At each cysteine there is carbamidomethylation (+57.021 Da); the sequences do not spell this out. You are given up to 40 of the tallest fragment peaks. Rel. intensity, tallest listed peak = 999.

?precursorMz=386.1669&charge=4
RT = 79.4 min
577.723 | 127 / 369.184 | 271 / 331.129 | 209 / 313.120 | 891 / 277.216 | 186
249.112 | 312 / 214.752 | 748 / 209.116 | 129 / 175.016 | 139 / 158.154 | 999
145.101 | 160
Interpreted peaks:
b3 +QSD: 331.129
b3-H2O: 313.120
Rank 1: QSDGSWTVTMCNR, probability 60%; none of these, probability 40%
Neutral mass: 1540.638 Da

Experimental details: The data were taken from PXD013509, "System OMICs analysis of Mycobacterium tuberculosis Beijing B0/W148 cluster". Taxon: Mycobacterium tuberculosis. Proteolysis: trypsin. Recorded on Q Exactive.